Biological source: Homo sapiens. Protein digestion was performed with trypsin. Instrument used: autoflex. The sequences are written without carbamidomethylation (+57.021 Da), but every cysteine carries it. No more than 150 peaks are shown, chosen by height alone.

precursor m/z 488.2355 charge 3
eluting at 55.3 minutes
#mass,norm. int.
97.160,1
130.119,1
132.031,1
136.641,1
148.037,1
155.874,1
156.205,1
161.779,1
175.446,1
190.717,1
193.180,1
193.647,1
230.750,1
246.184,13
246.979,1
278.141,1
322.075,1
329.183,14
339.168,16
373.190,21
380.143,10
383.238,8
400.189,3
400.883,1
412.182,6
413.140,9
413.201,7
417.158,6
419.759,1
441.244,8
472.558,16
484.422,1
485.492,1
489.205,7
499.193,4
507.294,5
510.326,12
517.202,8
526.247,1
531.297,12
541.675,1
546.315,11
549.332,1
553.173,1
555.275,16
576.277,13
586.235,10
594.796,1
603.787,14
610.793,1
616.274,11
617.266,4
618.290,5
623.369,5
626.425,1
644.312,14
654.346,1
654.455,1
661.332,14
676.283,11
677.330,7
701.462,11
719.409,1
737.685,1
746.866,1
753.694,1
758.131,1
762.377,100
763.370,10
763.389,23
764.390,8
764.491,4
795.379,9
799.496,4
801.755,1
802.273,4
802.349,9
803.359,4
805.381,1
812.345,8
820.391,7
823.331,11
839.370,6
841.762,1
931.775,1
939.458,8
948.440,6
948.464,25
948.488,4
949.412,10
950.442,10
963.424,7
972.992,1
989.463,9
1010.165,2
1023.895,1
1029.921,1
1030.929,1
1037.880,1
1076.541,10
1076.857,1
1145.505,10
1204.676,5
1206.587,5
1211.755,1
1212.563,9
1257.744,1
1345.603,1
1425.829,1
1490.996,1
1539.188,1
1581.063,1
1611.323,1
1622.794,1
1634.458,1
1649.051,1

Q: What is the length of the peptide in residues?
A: 12 residues long.

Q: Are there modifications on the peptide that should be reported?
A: No.

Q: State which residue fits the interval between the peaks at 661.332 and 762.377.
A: The gap equals 101.045 and corresponds to threonine (T), which has a residue mass of 101.048.

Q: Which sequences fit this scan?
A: SGIAWWTDYHVK - 99%

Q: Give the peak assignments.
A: y2 246.184, b4 329.183, int. TDY 380.143, y3 383.238, int. TDYH 517.202, y4 546.315, y5-NH3 644.312, y5 661.332, y6 762.377, y7 948.464